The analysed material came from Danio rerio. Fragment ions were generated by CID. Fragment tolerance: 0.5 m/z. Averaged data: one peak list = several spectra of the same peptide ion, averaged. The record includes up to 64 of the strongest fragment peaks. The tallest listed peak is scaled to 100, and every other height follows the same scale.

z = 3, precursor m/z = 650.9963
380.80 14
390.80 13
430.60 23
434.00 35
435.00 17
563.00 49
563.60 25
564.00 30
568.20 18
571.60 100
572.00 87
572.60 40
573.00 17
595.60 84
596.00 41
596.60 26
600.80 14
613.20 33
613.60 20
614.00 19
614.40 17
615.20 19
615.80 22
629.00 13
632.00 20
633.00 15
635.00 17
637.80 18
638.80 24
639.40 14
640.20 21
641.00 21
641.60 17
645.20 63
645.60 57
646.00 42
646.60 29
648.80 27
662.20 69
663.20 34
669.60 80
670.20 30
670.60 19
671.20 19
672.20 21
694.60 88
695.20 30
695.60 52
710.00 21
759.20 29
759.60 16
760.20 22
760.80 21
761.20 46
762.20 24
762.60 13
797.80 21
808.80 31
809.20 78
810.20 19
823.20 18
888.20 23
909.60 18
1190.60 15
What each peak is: 430.60: y7 2+, 434.00: y3, 563.00: y4, 571.60: y10 2+, 595.60: b11 2+, 613.20: b5, 662.20: y5, 663.20: y5 13C, 669.60: y12 2+, 694.60: b13 2+, 759.20: b14 2+, 761.20: y6, 808.80: b15 2+, 809.20: b7, 810.20: b7 13C
Possible peptides:
- YTYGQPVPGQVVVEVC(cam)R: 0.99
Molecular formula: C87H135N23O26S | Calculated mass: 1949.9669 Da | Bond coverage: 8 of 16 | Order taken from the database: Y1-Q5, P6-V7, P8-Q10, C16-R17